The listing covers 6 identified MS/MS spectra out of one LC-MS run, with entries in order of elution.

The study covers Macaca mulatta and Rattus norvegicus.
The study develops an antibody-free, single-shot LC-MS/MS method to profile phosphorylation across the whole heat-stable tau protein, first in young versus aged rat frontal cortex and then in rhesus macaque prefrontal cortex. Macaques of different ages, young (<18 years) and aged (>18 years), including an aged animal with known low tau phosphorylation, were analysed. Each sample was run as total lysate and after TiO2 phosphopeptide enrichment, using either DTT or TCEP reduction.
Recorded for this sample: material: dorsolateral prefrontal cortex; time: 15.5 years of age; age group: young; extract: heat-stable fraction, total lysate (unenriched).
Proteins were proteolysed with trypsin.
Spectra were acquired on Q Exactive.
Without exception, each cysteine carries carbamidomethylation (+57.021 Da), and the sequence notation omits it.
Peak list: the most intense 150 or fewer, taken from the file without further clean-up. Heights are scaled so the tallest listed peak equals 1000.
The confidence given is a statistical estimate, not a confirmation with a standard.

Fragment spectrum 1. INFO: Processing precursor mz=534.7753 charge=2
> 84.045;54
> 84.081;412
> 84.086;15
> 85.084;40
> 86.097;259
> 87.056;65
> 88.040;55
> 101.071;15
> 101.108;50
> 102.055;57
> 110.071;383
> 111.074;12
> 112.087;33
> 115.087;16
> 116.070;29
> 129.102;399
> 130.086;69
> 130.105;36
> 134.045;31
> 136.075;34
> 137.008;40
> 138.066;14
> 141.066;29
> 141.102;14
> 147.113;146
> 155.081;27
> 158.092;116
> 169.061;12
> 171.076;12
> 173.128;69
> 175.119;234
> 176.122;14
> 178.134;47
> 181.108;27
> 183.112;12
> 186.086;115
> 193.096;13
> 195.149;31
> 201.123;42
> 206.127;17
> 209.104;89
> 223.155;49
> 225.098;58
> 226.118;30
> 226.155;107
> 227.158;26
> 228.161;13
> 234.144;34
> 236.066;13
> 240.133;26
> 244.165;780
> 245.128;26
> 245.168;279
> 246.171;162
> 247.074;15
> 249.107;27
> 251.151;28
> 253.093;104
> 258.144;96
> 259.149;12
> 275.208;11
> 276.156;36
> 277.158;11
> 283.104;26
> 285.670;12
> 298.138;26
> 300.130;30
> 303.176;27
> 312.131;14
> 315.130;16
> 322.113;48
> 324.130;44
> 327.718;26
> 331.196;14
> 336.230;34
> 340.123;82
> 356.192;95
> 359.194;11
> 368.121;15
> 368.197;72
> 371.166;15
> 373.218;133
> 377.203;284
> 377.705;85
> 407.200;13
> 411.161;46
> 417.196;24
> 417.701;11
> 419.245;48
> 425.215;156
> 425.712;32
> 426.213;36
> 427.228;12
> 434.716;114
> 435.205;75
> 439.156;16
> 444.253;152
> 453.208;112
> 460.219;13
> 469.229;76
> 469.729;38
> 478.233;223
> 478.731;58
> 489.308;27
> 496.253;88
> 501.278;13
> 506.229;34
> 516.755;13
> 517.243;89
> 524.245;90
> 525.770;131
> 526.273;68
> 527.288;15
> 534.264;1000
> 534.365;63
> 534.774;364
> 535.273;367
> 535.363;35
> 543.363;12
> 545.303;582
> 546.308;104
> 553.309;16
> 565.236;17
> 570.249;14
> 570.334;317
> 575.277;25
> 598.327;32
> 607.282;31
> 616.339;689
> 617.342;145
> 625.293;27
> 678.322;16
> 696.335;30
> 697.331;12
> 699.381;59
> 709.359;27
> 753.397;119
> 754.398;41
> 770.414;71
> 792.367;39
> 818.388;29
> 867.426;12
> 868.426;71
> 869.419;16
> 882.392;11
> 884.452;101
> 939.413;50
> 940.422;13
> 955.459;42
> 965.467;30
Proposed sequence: LSDHATAPTR (prob. 99%)
Precursor neutral mass: 1067.536 Da | Residues the ladder does not order: P8-T9
Annotation: y6 616.339 | y5 545.303 | H immonium 110.071 | p^2+i 535.273 | p^2 534.774 | y7^2 377.203 | L/I immonium 86.097 | y1 175.119 | y9^2 478.233 | a4 425.215 | y4 444.253 | y6+i 617.342 | y3 373.218 | p-H2O^2 525.770 | y7 753.397 | y1-NH3 158.092 | y8^2 434.716 | b4 453.208 | int. DH 253.093 | y5+i 546.308 | y3-NH3 356.192 | b5 524.245 | int. HA 209.104 | a5 496.253 | y7^2+i 377.705 | int. SDH 340.123 | y9-H2O^2 469.229 | y7-H2O^2 368.197 | y8 868.426 | a2 173.128 | p-H2O^2+i 526.273 | y9^2+i 478.731 | int. DH-CO 225.098 | D immonium 88.040 | int. SDH-H2O 322.113 | int. SDHA 411.161 | int. DHA 324.130 | b2 201.123 | y9 955.459 | y7+i 754.398 | y9-H2O^2+i 469.729 | b5-H2O 506.229 | R-NH3 immonium 112.087 | y6-H2O 598.327 | b6-H2O 607.282 | b7 696.335 | b6 625.293 | int. HA-CO 181.108 | b3-H2O 298.138 | b7-H2O 678.322 | y5-H2O 527.288 | y1+i 176.122 | H immonium+i 111.074 | b2-H2O 183.112 | y4-NH3 427.228
Probable second peptide in the scan: NANAEPAVQR/2 at m/z 535.27, with b2 186.086 | b3 300.130 | y2 303.176 | b4 371.166 | y5 570.334 | y6 699.381 | y7 770.414 | y8 884.452

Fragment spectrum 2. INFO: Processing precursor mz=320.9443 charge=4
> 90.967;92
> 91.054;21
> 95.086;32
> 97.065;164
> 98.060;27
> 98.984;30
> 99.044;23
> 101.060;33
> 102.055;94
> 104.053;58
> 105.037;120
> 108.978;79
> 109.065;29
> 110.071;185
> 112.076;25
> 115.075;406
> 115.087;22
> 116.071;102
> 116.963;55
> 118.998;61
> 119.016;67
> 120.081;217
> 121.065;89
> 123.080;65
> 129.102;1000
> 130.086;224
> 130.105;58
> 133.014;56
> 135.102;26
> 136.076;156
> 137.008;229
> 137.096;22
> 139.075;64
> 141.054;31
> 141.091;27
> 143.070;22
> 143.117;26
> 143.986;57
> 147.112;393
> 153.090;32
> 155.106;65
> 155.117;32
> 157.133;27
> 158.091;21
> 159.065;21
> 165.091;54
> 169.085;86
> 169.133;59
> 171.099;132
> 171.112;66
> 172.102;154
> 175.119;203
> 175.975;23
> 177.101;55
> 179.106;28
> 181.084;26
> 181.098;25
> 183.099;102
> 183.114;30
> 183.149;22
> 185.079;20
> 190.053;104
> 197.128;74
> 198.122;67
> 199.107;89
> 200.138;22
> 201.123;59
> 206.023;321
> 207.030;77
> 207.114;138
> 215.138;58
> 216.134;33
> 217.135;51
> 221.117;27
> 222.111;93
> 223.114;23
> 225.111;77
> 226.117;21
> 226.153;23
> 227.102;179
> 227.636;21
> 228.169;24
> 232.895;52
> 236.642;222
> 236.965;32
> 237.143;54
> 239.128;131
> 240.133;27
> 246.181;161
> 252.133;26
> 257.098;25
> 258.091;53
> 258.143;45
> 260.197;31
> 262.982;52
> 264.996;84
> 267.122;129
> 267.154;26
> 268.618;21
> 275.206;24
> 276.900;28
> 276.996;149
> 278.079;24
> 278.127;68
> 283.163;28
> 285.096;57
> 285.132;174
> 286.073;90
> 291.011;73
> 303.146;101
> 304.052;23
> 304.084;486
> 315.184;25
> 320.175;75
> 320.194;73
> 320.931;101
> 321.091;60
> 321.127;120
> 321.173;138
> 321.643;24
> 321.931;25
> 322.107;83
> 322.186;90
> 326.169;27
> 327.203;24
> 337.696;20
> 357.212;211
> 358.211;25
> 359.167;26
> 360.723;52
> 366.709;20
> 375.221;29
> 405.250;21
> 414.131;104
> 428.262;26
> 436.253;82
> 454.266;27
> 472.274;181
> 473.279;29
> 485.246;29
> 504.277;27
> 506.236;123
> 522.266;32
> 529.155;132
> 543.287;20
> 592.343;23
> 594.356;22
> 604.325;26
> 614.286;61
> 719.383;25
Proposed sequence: KSPVKPTAPEVK (prob. 90%)
Precursor neutral mass: 1279.748 Da | Residues the ladder does not order: K1-S2, P3-A8
Annotation: y1-H2O 129.102 | y1 147.112 | y1-NH3 130.086 | y4^2 236.642 | y3-H2O 357.212 | y4 472.274 | y2 246.181 | E immonium 102.055 | b2-NH3 199.107 | b2-H2O 198.122 | y1-H2O+i 130.105 | y4^2+i 237.143 | b7-H2O^2 360.723 | b2 216.134 | y4+i 473.279 | y3 375.221 | y4-H2O 454.266 | y2-H2O 228.169 | b8^2 405.250 | y4-H2O^2 227.636

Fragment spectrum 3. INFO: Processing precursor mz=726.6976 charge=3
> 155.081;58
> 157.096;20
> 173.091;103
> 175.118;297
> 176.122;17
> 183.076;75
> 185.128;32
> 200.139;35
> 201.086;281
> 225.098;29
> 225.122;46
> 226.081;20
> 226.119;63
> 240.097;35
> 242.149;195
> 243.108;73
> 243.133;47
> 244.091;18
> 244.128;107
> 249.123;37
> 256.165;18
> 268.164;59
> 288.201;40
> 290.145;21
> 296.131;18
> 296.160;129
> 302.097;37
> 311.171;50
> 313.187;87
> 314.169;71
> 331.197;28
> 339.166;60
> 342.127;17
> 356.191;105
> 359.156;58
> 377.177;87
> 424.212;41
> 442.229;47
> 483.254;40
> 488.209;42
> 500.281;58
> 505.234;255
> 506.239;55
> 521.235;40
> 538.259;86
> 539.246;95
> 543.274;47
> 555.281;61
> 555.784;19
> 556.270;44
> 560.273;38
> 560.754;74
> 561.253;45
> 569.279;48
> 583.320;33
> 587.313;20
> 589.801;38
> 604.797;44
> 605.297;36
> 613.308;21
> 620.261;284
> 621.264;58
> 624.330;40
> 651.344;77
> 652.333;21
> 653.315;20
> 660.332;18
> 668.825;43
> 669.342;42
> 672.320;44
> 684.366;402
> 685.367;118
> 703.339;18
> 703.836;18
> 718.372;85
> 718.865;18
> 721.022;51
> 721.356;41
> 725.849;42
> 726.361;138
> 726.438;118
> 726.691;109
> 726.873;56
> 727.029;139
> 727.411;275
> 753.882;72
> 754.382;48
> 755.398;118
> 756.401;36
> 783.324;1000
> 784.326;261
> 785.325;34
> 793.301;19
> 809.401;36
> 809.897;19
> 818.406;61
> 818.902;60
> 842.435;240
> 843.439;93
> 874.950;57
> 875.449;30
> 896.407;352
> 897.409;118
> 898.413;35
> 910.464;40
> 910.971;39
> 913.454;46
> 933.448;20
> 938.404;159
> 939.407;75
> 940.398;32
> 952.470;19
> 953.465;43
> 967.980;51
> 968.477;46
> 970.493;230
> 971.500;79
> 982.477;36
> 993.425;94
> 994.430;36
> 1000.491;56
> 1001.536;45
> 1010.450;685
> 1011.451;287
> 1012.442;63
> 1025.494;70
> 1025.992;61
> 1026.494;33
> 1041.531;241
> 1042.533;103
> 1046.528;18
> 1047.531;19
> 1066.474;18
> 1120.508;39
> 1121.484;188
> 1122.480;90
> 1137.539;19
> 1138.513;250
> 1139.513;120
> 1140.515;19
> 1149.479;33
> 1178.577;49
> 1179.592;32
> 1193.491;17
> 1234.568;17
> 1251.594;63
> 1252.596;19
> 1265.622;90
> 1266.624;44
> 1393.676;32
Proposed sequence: KDDALELQSHAQSAPSPVER (prob. 99%)
Precursor neutral mass: 2177.071 Da | Residues the ladder does not order: P17-E19
Annotation: y6 684.366 | y1 175.118 | y10 1041.531 | y8 842.435 | y9 970.493 | p^3+i 727.029 | int. ALE-H2O 296.160 | y6+i 685.367 | y7 755.398 | p^3 726.691 | b2 244.128 | y10+i 1042.533 | y8+i 843.439 | y12 1265.622 | y9+i 971.500 | y14^2 753.882 | int. ALE 314.169 | y19^2 1025.494 | b2-H2O 226.119 | y15^2 818.406 | y19^2+i 1025.992 | y15^2+i 818.902 | y4 500.281 | b3 359.156 | y16^2 874.950 | b9 1000.491 | p-NH3^3 721.022 | y18^2 967.980 | y11 1178.577 | y14^2+i 754.382 | b10^2 569.279 | b5 543.274 | b8 913.454 | y18^2+i 968.477 | y12+i 1266.624 | b6 672.320 | b11^2 604.797 | b12^2 668.825 | y9-NH3 953.465 | p-NH3^3+i 721.356 | y17^2 910.464 | y4-NH3 483.254 | y17^2+i 910.971 | b10-H2O^2 560.273 | y11^2 589.801 | int. DDA 302.097 | y7+i 756.401 | b9-H2O 982.477 | b11^2+i 605.297 | y15-H2O^2 809.401 | y19^2+2i 1026.494 | y13 1393.676 | y16^2+i 875.449 | y5 587.313 | y15-H2O^2+i 809.897 | b13-H2O^2 703.339 | b13-H2O^2+i 703.836 | y1+i 176.122 | b3-NH3 342.127

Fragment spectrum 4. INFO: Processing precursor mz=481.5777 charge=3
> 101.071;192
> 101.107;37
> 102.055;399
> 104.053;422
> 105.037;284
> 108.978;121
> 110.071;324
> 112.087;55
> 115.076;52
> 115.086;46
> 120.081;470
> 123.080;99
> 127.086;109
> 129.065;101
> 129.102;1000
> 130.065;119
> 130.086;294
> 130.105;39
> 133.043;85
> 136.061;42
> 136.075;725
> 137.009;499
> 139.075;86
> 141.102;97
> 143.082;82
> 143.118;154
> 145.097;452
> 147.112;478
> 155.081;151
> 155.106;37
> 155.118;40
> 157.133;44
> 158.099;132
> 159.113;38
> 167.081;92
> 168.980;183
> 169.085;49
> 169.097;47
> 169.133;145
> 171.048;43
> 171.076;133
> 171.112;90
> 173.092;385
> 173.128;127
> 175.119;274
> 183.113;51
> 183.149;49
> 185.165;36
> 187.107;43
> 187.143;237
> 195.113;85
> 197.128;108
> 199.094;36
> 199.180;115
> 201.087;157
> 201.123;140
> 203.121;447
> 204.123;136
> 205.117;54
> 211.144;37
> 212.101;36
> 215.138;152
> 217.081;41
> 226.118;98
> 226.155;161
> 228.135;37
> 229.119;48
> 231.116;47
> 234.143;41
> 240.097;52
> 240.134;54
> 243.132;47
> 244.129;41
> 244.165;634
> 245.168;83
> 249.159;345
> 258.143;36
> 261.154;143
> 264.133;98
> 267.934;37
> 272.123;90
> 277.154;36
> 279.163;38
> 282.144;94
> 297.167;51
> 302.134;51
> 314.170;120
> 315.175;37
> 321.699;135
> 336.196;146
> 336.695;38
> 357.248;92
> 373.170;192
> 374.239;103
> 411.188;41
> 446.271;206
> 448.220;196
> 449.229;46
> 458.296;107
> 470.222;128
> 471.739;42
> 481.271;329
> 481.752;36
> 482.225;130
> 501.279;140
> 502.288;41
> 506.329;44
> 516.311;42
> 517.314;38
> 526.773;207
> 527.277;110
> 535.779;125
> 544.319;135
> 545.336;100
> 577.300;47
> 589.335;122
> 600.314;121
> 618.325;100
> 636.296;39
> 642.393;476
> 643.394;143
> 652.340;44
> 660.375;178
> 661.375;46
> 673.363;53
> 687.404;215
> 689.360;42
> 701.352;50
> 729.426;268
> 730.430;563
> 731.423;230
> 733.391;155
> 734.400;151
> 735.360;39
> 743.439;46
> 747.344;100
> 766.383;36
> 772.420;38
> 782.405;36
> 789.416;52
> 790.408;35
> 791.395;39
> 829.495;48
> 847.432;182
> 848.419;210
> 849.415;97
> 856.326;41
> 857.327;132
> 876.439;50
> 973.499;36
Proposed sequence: TAEAPPSEAMTLPK (prob. 99%)
Organism: Macaca mulatta | Precursor neutral mass: 1441.711 Da | Residues the ladder does not order: T1-A2
Annotation: y1-H2O 129.102 | y2 244.165 | y1 147.112 | a2 145.097 | M immonium 104.053 | E immonium 102.055 | b2 173.092 | y1-NH3 130.086 | y10-H2O^2 526.773 | b4 373.170 | y6 660.375 | y2-H2O 226.155 | b2-H2O 155.081 | int. PPSEA 482.225 | b5 470.222 | y10^2 535.779 | y5 589.335 | y10-H2O^2+i 527.277 | y4 458.296 | int. PPS-H2O 264.133 | int. PPS 282.144 | y3 357.248 | int. AEA 272.123 | y2+i 245.168 | y7 789.416 | b3 302.134 | y8 876.439 | y6+i 661.375 | int. PPSE 411.188 | y1-H2O+i 130.105 | b7-H2O 636.296 | K immonium 101.107 | y9 973.499

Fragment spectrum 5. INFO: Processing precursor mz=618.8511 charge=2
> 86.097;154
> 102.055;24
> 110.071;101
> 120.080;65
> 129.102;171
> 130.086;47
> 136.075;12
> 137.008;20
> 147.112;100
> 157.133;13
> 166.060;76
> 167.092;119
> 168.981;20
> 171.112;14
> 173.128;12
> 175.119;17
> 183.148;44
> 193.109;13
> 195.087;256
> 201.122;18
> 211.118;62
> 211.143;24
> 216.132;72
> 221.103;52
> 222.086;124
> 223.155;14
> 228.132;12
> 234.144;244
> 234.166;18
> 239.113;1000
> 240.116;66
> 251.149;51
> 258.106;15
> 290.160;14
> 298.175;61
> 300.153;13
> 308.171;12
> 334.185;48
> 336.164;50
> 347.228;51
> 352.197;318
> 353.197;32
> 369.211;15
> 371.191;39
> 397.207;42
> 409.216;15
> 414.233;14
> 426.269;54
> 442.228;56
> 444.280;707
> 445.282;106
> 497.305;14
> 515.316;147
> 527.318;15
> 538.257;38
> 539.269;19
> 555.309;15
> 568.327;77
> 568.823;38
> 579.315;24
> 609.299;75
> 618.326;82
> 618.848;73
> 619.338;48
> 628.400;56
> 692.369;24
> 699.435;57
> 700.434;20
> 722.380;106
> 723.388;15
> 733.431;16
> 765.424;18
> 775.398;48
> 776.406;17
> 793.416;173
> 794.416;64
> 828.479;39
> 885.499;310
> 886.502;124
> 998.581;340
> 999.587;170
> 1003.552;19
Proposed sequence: THLGEALAPLSK (prob. 99%)
Precursor neutral mass: 1235.688 Da | Residues the ladder does not order: none
Annotation: b2 239.113 | y4 444.280 | y10 998.581 | b3 352.197 | y9 885.499 | y2 234.144 | b8 793.416 | y1-H2O 129.102 | y10+i 999.587 | L/I immonium 86.097 | y5 515.316 | y9+i 886.502 | b7 722.380 | y4+i 445.282 | H immonium 110.071 | y1 147.112 | y11^2 568.327 | b6 609.299 | p^2 618.848 | y2-H2O 216.132 | b2+i 240.116 | b8+i 794.416 | a2 211.118 | int. PLS 298.175 | y7 699.435 | y6 628.400 | y4-H2O 426.269 | b2-H2O 221.103 | int. HL 251.149 | y3 347.228 | b3-H2O 334.185 | y1-NH3 130.086 | int. PL-CO 183.148 | b8^2 397.207 | y8 828.479 | int. LGEA 371.191 | y11^2+i 568.823 | b5 538.257 | b3+i 353.197 | E immonium 102.055 | int. PL 211.143 | y7+i 700.434 | b10 1003.552 | a8 765.424 | int. LS 201.122 | b4 409.216 | int. GEA 258.106 | b7+i 723.388 | int. APLS 369.211 | int. LG 171.112 | y5-H2O 497.305 | int. HL-CO 223.155 | int. LGE 300.153 | int. LS-CO 173.128 | int. HLG 308.171

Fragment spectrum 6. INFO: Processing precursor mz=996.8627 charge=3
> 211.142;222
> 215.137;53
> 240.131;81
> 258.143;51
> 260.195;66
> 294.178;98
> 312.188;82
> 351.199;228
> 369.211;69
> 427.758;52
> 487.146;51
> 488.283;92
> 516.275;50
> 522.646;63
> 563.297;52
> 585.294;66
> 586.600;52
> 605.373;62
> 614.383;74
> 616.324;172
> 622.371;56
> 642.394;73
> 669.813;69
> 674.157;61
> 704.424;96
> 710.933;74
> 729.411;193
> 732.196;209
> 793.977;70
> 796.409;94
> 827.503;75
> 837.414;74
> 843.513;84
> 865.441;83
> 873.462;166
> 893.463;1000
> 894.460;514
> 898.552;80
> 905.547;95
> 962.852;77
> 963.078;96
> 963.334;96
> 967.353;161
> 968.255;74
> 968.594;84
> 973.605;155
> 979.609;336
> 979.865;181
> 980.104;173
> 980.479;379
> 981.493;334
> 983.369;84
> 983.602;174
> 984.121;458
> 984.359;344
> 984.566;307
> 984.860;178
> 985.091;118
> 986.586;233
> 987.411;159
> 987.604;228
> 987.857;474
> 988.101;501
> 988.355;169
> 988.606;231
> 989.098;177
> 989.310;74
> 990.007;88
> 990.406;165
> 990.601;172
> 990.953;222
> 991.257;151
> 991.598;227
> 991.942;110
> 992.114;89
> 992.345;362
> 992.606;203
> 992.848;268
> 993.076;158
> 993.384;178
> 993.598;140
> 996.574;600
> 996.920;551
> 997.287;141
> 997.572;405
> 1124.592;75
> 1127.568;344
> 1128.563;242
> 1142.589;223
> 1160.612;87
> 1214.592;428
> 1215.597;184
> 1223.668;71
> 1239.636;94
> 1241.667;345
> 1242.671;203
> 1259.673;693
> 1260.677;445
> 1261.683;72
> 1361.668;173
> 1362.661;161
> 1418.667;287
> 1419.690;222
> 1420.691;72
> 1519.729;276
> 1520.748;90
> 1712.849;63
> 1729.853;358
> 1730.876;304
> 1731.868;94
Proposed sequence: KVDSSVLGSLSSVPLTGFSFSPGTSSLFGK (prob. 90%)
Precursor neutral mass: 2987.566 Da | Residues the ladder does not order: K1-V6, G8-S9, L10-S12, P14-L15, G23-L27, F28-K30
Annotation: y9 893.463 | b13 1259.673 | y9+i 894.460 | b13+i 1260.677 | y12 1214.592 | y10 980.479 | y17 1729.853 | b13-H2O 1241.667 | y11 1127.568 | y14 1418.667 | y15 1519.729 | y11+i 1128.563 | y3 351.199 | b12-H2O 1142.589 | b2-NH3 211.142 | b13-H2O+i 1242.671 | b7 729.411 | y12+i 1215.597 | y13 1361.668 | b6 616.324 | b9 873.462 | y13+i 1362.661 | int. PLT-H2O 294.178 | y8 796.409 | b12 1160.612 | y17^2 865.441 | int. PLT 312.188 | int. LGS-H2O 240.131 | b13+2i 1261.683 | int. PLTG 369.211 | y17-NH3 1712.849 | int. LGS 258.143 | int. PLTGF 516.275